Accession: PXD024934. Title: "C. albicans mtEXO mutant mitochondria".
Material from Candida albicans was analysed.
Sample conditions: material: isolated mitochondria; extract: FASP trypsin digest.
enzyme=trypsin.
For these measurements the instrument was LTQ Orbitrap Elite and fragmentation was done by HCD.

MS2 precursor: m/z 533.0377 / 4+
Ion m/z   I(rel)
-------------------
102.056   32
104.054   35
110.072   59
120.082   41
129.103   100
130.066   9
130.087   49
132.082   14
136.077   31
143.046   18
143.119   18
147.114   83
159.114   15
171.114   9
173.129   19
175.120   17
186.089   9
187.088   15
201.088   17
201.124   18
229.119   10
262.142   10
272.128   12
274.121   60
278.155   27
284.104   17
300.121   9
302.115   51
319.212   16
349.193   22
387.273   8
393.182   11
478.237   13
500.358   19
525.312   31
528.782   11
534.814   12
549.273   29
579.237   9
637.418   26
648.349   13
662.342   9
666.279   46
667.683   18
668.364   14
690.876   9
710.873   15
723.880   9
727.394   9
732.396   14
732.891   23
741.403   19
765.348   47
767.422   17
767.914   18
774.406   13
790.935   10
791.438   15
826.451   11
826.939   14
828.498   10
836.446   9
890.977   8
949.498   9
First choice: KAGTTHLDRPVFGTVAEAMK
Confidence in the match: 99%
Formula: C93H153N27O28S
Theoretical neutral mass: 2128.1099 Da
Bond coverage: 10 of 19
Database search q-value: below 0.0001
From protein: Succinate--CoA ligase [ADP-forming] subunit alpha, mitochondrial (LSC1, Q5A8X6)
Peak assignments:
102.056,imm(E)
104.054,imm(M)
110.072,imm(H)
120.082,imm(F)
129.103,y1-H2O
130.087,y1-NH3
147.114,y1
272.128,int(AEA)
278.155,y2
349.193,y3
478.237,y4
528.782,p-NH3++++
549.273,y5
648.349,y6
667.683,y19+++
690.876,b13++
710.873,y13++
732.396,b14-H2O++
732.891,b14-NH3++
741.403,b14++
767.422,y14++
790.935,b15++
791.438,b15++ iso1
826.451,b16++
826.939,y15-H2O++
890.977,b17++